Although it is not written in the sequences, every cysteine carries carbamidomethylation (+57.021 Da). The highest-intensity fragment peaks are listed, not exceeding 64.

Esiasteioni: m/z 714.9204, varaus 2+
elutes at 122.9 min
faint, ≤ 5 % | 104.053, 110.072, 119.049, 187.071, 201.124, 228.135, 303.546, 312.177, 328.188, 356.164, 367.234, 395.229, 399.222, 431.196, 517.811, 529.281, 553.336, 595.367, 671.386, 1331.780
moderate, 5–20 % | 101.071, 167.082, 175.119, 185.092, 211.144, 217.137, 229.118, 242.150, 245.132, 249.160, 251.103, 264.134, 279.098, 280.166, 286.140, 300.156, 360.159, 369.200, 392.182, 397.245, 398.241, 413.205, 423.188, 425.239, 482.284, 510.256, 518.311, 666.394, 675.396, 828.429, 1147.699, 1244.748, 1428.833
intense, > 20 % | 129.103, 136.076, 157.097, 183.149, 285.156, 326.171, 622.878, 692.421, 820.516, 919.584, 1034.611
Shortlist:
#1 PSPLDVKPIIGHR (99%)
Elemental formula: C65H109N19O17
Share of listed intensity explained: 63%
Backbone bonds with an ion: 12 of 12
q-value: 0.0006
Neutral mass: 1427.826 Da
Marked peaks:
| m/z | ion |
|---|---|
| 110.072 | immonium H |
| 157.097 | a2 |
| 167.082 | b2-H2O |
| 175.119 | y1 |
| 183.149 | internal PL-CO |
| 185.092 | b2 |
| 201.124 | internal LD-CO |
| 211.144 | internal PL |
| 229.118 | internal LD |
| 264.134 | b3-H2O |
| 312.177 | y2 |
| 326.171 | internal PLD |
| 328.188 | internal LDV |
| 367.234 | a4 |
| 369.200 | y3 |
| 395.229 | b4 |
| 413.205 | internal SPLD |
| 425.239 | internal PLDV |
| 482.284 | y4 |
| 510.256 | b5 |
| 517.811 | y9(2+) |
| 518.311 | internal PIIGH |
| 553.336 | internal PLDVK |
| 595.367 | y5 |
| 622.878 | y11(2+) |
| 666.394 | y12(2+) |
| 675.396 | y6-NH3 |
| 692.421 | y6 |
| 820.516 | y7 |
| 919.584 | y8 |
| 1034.611 | y9 |
| 1147.699 | y10 |
| 1244.748 | y11 |
| 1331.780 | y12 |
| 1428.833 | precursor |

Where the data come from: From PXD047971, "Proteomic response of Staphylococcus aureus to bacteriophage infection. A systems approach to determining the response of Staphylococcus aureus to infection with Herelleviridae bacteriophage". Taxonomy: Staphylococcus aureus. The sample: strain: SA191REV (sequence type 239); material: cells; medium: LB. Proteolysis was carried out with trypsin. These spectra were measured on Q Exactive HF.